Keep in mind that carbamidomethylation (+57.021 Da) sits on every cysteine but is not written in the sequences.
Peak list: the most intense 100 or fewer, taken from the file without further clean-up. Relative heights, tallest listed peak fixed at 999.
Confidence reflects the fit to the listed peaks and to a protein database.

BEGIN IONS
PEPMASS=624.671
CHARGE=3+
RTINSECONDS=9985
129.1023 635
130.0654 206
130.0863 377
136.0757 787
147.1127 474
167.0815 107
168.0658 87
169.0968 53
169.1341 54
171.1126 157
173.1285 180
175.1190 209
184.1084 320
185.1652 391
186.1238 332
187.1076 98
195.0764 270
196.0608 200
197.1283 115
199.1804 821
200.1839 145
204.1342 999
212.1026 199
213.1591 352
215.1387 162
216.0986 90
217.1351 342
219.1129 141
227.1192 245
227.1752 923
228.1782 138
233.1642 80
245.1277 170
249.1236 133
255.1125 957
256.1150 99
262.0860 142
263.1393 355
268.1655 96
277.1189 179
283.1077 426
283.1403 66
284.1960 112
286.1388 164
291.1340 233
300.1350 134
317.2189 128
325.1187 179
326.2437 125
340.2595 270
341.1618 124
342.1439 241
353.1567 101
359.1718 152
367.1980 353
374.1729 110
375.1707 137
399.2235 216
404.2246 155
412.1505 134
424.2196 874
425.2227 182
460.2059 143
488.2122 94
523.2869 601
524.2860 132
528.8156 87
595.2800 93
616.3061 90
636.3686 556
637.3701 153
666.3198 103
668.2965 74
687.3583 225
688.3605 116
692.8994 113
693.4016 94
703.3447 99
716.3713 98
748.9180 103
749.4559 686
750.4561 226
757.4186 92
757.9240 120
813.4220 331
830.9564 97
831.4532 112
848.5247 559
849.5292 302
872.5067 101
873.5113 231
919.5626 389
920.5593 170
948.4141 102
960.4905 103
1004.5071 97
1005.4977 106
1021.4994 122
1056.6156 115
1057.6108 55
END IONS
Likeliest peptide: NPFELTNHAVLLVGYGK - secure, 99%
Formula: C87H134N22O24
Theoretical neutral mass: 1870.9941 Da
Bond coverage: 13 of 16
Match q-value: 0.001
From protein: Dipeptidyl peptidase 1 (CTSC, H0ZRP9)
Position in protein: 459-475
Organism: Taeniopygia guttata
Order not shown by the fragments: N1-P2, L5-N7
Fragment ions: 129.1023 [y1-H2O]; 130.0863 [y1-NH3]; 136.0757 [immonium Y]; 147.1127 [y1]; 184.1084 [a2]; 186.1238 [y2-H2O]; 187.1076 [y2-NH3]; 195.0764 [b2-NH3]; 204.1342 [y2]; 212.1026 [b2]; 284.1960 [int(AVL)]; 326.2437 [int(VLL)]; 341.1618 [b3-H2O]; 342.1439 [b3-NH3]; 353.1567 [int(TNH)]; 359.1718 [b3]; 367.1980 [y3]; 374.1729 [int(PFE)]; 424.2196 [y4]; 425.2227 [y4 isotope]; 488.2122 [b4]; 523.2869 [y5]; 524.2860 [y5 isotope]; 528.8156 [y10++]; 636.3686 [y6]; 637.3701 [y6 isotope]; 692.8994 [y13++]; 693.4016 [y13++ isotope]; 749.4559 [y7]; 750.4561 [y7 isotope]; 757.4186 [y14++]; 757.9240 [y14++ isotope]; 830.9564 [y15++]; 831.4532 [y15++ isotope]; 848.5247 [y8]; 849.5292 [y8 isotope]; 919.5626 [y9]; 920.5593 [y9 isotope]; 1056.6156 [y10]; 1057.6108 [y10 isotope]

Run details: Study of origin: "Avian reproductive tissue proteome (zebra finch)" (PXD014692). In terms of species, the sample is from Taeniopygia guttata. Peptides were generated by digestion with trypsin. Spectra from Q Exactive, fragmentation method HCD.